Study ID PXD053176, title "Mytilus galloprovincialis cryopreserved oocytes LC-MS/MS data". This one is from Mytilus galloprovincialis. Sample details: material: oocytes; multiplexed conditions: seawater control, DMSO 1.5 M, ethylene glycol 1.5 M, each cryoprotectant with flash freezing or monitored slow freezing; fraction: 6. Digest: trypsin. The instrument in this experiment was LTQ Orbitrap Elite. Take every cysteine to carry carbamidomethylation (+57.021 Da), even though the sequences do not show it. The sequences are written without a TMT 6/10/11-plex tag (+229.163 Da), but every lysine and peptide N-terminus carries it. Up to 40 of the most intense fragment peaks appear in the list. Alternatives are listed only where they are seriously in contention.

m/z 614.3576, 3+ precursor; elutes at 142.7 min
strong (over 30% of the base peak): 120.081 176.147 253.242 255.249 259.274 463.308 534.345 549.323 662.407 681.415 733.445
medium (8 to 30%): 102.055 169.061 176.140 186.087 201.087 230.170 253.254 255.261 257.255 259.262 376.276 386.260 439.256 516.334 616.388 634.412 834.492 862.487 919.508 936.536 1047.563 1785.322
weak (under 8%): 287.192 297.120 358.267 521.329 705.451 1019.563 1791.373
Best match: GVYLAEGQLFASK
Match probability: 0.99
Modified residues: only the fixed ones; Calculated mass: 1840.0500 Da; Mass error: +0.5 ppm; Explained intensity: 63%; Bonds covered: 12 of 12; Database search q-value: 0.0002; Source protein: Cytosol aminopeptidase (MGAL_10B092340A, A0A8B6DRY9); Protein's organism: Mytilus galloprovincialis; Precursor neutral mass: 1840.051 Da; Order not fixed by the main ion series: none
Interpreted peaks: 376.276: y_1 | 463.308: y_2 | 534.345: y_3 | 681.415: y_4 | 287.192: b_1 | 386.260: b_2 | 549.323: b_3 | 662.407: b_4 | 733.445: b_5 | 862.487: b_6 | 919.508: b_7 | 1047.563: b_8 | 516.334: y_3-H2O | 358.267: a_2 | 521.329: a_3 | 634.412: a_4 | 705.451: a_5 | 834.492: a_6 | 186.087: internal GQ | 201.087: internal AE | 102.055: imm E | 120.081: imm F | 230.170: cleaved tag